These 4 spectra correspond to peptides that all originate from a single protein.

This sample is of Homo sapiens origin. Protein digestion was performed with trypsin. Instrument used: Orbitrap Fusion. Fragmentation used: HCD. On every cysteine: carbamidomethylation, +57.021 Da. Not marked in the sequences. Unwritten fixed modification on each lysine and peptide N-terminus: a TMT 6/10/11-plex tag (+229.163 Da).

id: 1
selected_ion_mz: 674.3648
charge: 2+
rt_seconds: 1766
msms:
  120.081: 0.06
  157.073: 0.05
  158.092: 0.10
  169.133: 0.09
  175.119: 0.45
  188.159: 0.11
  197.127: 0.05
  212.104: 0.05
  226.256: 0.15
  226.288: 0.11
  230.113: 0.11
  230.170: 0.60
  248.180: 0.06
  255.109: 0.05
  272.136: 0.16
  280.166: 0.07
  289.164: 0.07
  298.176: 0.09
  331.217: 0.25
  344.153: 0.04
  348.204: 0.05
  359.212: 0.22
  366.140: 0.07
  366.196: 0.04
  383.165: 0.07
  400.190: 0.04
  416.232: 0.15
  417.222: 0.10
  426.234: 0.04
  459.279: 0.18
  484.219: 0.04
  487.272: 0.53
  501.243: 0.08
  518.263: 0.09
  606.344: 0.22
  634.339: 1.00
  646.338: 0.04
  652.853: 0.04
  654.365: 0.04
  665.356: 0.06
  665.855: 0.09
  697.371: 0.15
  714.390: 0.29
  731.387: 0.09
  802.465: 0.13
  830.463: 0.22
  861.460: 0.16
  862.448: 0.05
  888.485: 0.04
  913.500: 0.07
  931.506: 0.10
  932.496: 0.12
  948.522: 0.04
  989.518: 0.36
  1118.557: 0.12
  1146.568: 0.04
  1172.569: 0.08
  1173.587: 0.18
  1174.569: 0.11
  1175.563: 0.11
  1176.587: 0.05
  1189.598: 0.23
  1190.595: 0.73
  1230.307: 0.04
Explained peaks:
  175.119 y1
  289.164 y2
  417.222 y3
  518.263 y4
  714.390 y6
  861.460 y7
  932.496 y8
  989.518 y9
  359.212 b1
  416.232 b2
  487.272 b3
  634.339 b4
  731.387 b5
  830.463 b6
  931.506 b7
  158.092 y1-NH3
  272.136 y2-NH3
  400.190 y3-NH3
  501.243 y4-NH3
  697.371 y6-NH3
  913.500 b7-H2O
  331.217 a1
  459.279 a3
  606.344 a4
  802.465 a6
  665.356 parent-H2O(2+)
  665.855 parent-NH3(2+)
  169.133 int PV-CO
  197.127 int PV
  212.104 int TQ-H2O
  230.113 int TQ
  280.166 int PVT-H2O
  298.176 int PVT
  426.234 int PVTQ
  120.081 imm F
  230.170 whole tag
Top hit: EGAFPVTQNR, 99%

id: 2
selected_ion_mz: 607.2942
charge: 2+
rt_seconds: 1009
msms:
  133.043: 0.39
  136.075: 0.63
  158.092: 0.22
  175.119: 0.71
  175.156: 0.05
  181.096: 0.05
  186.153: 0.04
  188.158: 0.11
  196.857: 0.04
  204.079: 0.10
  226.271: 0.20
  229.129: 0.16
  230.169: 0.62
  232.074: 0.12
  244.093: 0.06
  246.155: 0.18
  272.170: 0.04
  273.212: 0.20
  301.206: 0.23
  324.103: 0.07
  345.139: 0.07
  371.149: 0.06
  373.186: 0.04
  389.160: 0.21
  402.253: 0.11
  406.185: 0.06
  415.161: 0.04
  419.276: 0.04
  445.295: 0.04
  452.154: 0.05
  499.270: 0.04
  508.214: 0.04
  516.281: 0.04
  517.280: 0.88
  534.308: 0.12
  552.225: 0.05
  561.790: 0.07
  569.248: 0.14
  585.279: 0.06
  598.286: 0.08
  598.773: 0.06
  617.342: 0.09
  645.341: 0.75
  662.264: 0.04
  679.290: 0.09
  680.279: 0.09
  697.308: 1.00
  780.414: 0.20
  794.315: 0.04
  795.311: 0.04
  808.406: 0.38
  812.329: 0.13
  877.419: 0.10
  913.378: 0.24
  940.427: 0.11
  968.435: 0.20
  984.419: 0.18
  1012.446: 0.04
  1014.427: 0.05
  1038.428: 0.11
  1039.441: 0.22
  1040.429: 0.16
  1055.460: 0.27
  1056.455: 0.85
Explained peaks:
  175.119 y1
  246.155 y2
  406.185 y3
  569.248 y4
  697.308 y5
  812.329 y6
  913.378 y7
  301.206 b1
  402.253 b2
  517.280 b3
  645.341 b4
  808.406 b5
  968.435 b6
  158.092 y1-NH3
  229.129 y2-NH3
  389.160 y3-NH3
  552.225 y4-NH3
  680.279 y5-NH3
  794.315 y6-H2O
  795.311 y6-NH3
  499.270 b3-H2O
  273.212 a1
  617.342 a4
  598.286 parent-H2O(2+)
  598.773 parent-NH3(2+)
  204.079 int CA-CO
  232.074 int CA
  244.093 int DQ
  324.103 int YC
  345.139 int TDQ
  133.043 imm C(cam)
  136.075 imm Y
  230.169 whole tag
Top hit: ATDQYCAR, 99%

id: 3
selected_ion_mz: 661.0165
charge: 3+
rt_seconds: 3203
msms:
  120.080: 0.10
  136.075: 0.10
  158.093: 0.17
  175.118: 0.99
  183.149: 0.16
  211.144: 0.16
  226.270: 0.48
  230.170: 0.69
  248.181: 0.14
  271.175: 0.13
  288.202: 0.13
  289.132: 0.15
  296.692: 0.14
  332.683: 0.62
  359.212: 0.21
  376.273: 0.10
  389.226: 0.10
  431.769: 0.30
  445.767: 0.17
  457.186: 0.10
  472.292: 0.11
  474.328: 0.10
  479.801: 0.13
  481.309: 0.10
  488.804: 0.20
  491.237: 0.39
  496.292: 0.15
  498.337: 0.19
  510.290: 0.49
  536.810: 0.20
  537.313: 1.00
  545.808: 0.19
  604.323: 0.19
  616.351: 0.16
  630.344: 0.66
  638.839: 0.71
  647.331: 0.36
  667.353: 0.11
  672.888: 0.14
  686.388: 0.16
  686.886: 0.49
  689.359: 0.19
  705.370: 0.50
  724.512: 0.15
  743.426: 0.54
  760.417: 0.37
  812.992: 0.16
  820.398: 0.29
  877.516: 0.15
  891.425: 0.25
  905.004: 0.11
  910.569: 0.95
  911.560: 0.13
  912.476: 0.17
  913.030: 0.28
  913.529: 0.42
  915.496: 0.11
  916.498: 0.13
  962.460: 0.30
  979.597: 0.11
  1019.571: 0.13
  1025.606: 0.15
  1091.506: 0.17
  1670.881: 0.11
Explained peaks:
  175.118 y1
  491.237 y4
  604.323 y5
  705.370 y6
  820.398 y7
  891.425 y8
  962.460 y9
  1091.506 y10
  332.683 b3(2+)
  389.226 b4(2+)
  445.767 b5(2+)
  1019.571 b6
  510.290 b6(2+)
  545.808 b7(2+)
  638.839 b9(2+)
  689.359 b10(2+)
  158.093 y1-NH3
  289.132 y2-NH3
  647.331 b3-NH3
  760.417 b4-NH3
  136.075 imm Y
  230.170 whole tag
Top hit: YRDLIEAADTIGQMR, 99%

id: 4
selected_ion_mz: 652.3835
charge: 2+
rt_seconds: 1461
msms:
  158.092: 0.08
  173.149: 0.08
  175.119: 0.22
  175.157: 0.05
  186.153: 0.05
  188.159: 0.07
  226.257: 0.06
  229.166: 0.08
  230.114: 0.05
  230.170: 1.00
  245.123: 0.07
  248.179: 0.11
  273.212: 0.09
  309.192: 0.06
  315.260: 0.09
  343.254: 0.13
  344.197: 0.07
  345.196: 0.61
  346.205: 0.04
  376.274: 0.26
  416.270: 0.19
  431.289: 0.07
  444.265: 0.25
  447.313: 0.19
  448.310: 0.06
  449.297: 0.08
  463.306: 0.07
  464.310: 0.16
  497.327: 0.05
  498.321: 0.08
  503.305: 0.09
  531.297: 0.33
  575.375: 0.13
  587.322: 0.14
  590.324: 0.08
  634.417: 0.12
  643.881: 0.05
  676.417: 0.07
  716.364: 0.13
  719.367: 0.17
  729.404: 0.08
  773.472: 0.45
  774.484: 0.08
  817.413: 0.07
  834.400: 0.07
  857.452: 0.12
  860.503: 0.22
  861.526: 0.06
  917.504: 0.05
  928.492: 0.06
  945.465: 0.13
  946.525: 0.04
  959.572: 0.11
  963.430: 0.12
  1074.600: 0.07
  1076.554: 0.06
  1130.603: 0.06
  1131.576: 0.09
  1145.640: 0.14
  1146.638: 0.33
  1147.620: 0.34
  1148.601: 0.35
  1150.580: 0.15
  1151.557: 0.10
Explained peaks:
  376.274 y1
  447.313 y2
  575.375 y3
  676.417 y4
  773.472 y5
  860.503 y6
  959.572 y7
  345.196 b1
  444.265 b2
  531.297 b3
  729.404 b5
  857.452 b6
  928.492 b7
  416.270 a2
  503.305 a3
  230.170 whole tag
Top hit: DVSPTQAK, 99%

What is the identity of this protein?
Conserved oligomeric Golgi complex subunit 1 (COG1, Q8WTW3).

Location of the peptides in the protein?
YRDLIEAADTIGQMR (56-70), ATDQYCAR (82-89), DVSPTQAK (546-553), EGAFPVTQNR (796-805).

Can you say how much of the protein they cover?
Coverage: 41 of 980 residues, 4%.